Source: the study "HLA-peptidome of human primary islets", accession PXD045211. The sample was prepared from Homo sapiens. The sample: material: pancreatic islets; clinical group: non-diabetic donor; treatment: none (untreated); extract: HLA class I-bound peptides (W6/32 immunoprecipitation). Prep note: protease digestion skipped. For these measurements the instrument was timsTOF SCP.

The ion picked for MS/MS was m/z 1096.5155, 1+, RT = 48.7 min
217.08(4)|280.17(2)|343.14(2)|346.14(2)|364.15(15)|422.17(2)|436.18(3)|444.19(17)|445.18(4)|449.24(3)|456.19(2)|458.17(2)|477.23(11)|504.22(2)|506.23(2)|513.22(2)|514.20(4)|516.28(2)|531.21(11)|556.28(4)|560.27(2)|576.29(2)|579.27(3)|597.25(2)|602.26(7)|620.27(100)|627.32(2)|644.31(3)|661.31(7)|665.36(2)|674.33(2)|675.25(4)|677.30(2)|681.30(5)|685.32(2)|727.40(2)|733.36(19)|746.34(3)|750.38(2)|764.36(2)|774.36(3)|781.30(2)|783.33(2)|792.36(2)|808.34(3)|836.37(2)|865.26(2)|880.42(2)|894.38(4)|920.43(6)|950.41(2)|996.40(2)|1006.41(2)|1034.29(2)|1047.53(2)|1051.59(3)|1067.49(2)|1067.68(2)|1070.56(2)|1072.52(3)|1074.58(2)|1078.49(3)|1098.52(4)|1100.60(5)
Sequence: SEFLPSMQSA (firm, 99%)
Mods: none | Elemental formula: C47H73N11O17S | Share of listed intensity explained: 63% | From protein: Centromere/kinetochore protein zw10 homolog (ZW10, O43264) | Neutral mass: 1095.508 Da
Fragment annotation: b2 217.08; b3 364.15; y4 436.18; PSMQ internal 444.19; a4 449.24; b4 477.23; b5-H2O 556.28; y6-H2O 602.26; y6 620.27; b6 661.31; y7 733.36; a7 764.36; b7-H2O 774.36; b7 792.36; y8 880.42; b8 920.43; precursor-H2O 1078.49